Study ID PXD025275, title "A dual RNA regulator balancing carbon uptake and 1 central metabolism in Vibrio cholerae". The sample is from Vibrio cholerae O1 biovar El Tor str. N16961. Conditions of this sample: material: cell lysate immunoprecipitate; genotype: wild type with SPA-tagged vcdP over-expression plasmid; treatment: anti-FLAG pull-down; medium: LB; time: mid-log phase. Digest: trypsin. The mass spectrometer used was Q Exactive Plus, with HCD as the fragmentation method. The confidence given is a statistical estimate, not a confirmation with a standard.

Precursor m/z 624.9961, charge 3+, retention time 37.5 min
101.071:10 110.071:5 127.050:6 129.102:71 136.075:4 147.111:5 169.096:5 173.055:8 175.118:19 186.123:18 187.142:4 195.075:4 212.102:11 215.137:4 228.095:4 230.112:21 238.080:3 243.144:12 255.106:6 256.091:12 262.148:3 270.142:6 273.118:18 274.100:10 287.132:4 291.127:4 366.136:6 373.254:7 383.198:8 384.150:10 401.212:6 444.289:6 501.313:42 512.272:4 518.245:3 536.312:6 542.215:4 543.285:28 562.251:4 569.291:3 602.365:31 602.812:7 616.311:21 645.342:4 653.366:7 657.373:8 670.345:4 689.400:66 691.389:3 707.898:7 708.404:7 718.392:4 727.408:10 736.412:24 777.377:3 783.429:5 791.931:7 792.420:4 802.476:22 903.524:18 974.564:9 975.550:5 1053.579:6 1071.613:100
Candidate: GDTQGTGGKPATLSTGAVVR, confident
Mods: none; Chemical formula: C77H133N25O29; Calculated monoisotopic mass: 1871.9701 Da; Intensity explained: 69%; Bond coverage: 15 of 19; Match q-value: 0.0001; Protein match: Elongation factor P (efp, Q9KNS1); Position in protein: 144-163; Order not shown by the fragments: G1-D2, G7-K9
Annotation: Q immonium (101.071), int. PA (169.096), b2 (173.055), y1 (175.118), int. GK (186.123), int. TL-CO (187.142), int. TQ-H2O (212.102), int. TL (215.137), int. TQ (230.112), int. GGK (243.144), b3-H2O (256.091), int. PAT (270.142), int. GTGG (273.118), b3 (274.100), int. TQG (287.132), y3 (373.254), b4-H2O (384.150), y4 (444.289), y5 (501.313), y11 2+ (536.312), b6-H2O (542.215), y6 (602.365), y14 2+ (657.373), y7 (689.400), y15 2+ (707.898), y15 2+ M+1 (708.404), y16-H2O 2+ (727.408), y16 2+ (736.412), y17-NH3 2+ (791.931), y8 (802.476), y9 (903.524), y10 (974.564), y11 (1071.613)